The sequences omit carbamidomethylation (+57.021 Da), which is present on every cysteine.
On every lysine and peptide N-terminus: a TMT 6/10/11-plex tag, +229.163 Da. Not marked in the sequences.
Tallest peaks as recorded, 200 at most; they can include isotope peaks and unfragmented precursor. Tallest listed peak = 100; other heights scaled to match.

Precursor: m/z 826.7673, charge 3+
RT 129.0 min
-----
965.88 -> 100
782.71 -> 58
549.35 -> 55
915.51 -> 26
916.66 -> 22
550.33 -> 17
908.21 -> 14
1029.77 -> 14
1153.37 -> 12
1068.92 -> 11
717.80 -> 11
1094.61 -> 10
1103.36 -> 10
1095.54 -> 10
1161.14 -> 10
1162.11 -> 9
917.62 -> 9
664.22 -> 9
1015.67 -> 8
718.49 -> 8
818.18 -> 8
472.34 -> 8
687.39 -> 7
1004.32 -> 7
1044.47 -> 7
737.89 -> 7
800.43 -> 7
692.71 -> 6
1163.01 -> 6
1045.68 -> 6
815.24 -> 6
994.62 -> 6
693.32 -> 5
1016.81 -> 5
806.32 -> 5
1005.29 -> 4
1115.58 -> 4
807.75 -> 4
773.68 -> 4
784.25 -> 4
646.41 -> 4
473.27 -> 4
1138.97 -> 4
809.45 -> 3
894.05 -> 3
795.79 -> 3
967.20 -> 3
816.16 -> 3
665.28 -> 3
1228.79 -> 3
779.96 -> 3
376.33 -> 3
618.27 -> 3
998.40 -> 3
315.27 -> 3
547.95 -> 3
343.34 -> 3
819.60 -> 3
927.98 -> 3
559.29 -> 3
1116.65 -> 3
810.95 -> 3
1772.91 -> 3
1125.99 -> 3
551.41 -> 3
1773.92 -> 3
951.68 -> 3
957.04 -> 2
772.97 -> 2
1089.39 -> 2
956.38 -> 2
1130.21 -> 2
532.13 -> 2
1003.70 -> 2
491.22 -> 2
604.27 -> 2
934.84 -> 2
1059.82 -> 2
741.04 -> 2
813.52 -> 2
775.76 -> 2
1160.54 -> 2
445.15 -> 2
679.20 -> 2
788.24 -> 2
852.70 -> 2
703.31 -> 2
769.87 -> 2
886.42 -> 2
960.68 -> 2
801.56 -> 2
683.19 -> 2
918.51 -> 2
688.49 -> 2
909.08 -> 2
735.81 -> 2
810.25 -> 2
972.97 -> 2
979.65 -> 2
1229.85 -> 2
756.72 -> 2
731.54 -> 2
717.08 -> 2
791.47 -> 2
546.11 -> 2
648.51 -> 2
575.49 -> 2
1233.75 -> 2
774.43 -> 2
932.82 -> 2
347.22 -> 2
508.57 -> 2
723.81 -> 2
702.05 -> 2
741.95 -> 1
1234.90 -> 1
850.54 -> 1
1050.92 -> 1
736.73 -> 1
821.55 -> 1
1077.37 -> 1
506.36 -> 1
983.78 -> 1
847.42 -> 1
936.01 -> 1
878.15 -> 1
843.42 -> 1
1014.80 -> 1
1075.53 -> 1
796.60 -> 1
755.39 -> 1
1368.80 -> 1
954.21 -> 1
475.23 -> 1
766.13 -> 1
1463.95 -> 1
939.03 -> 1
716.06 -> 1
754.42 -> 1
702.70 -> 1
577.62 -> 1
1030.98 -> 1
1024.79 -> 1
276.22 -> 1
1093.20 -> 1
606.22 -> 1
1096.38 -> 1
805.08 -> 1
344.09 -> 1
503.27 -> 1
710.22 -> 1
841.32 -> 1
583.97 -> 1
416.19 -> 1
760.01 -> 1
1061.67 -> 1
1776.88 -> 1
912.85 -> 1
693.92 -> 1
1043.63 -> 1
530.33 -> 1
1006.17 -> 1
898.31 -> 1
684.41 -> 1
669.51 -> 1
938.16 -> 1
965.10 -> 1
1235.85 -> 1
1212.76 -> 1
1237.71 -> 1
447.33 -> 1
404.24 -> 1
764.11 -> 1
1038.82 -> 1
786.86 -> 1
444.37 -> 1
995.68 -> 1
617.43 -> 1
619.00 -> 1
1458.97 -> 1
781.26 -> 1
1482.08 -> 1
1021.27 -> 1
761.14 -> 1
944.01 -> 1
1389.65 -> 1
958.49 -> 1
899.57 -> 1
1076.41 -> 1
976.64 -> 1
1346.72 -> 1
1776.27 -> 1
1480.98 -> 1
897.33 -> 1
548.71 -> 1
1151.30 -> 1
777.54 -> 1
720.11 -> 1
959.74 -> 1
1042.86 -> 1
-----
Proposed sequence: LESQLDEAIRPFGEN[+0.9840]GAFVR (firm, 99%)
Modifications: deamidation on N15 | Matched intensity: 49% | Source protein: Cell division cycle protein 123 (PAPYR_4889, A0ABQ8UIP7) | Organism: Paratrimastix pyriformis
Peak annotations: b(15) 2+ (965.88); y(14) 2+ (782.71); y(5) (549.35); b(6) (915.51); y(5) M+1 (550.33); b(14) 2+ (908.21); b(17) 2+ (1029.77); y(19) 2+ (1068.92); y(13) 2+ (717.80); y(10) (1094.61); b(18) 2+ (1103.36); y(6) (664.22); b(2) (472.34); b(4) (687.39); b(7) (1044.47); b(5) (800.43); b(8) (1115.58); y(6)-H2O (646.41); y(6) M+1 (665.28); b(9) (1228.79); a(1) (315.27); y(10) 2+ (547.95); b(1) (343.34); b(3) (559.29); b(8) M+1 (1116.65); b(5) M+1 (801.56); b(4) M+1 (688.49); b(9) M+1 (1229.85)

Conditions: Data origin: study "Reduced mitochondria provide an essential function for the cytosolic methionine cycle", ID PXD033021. The sample was obtained from Paratrimastix pyriformis. Conditions of this sample: material: cells; tmt channels: differential centrifugation subcellular fractions (LOPIT). Proteins were subjected to digestion with trypsin. MS2 spectra: CID, acquired on Orbitrap Fusion. Fragment m/z values are accurate only to about 0.5.